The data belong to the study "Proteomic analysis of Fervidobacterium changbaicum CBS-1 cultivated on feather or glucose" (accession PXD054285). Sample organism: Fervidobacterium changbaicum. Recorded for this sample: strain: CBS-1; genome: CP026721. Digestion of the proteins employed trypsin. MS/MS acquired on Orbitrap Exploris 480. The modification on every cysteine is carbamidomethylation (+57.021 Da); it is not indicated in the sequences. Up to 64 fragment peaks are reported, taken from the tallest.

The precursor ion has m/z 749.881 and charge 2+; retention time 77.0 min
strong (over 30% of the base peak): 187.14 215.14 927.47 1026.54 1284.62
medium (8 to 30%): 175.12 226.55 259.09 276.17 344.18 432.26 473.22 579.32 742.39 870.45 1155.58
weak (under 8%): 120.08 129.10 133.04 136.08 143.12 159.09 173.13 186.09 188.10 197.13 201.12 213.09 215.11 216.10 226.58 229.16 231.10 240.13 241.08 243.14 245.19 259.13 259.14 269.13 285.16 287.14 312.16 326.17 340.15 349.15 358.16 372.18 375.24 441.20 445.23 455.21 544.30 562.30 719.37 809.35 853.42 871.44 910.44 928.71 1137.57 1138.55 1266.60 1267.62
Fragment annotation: 120.08 [immonium F], 136.08 [immonium Y], 173.13 [internal-VT-CO], 175.12 [y1], 186.09 [internal-GQ], 187.14 [a2], 197.13 [b2-H2O], 201.12 [internal-VT], 215.14 [b2], 231.10 [internal-EE-CO], 241.08 [internal-EE-H2O], 243.14 [internal-LE], 259.09 [internal-EE], 259.14 [y2-NH3], 276.17 [y2], 285.16 [internal-VGQ], 326.17 [b3-H2O], 340.15 [internal-EEV-H2O], 344.18 [b3], 358.16 [internal-EEV], 372.18 [internal-LEE], 375.24 [y3], 432.26 [y4], 445.23 [a4], 455.21 [b4-H2O], 473.22 [b4], 562.30 [y5-NH3], 579.32 [y5], 742.39 [y6], 853.42 [y7-NH3], 870.45 [y7], 910.44 [y8-NH3], 927.47 [y8], 1026.54 [y9], 1137.57 [y10-H2O], 1138.55 [y10-NH3], 1155.58 [y10], 1266.60 [y11-H2O], 1284.62 [y11]
Best match: TLEEVGQYFGVTR
Certainty: confident, 99%
Modified residues: none | Matched intensity: 84% | Backbone bonds with an ion: 11 of 12 | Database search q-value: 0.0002 | Organism: Fervidobacterium changbaicum | Observed mass: 1497.747 Da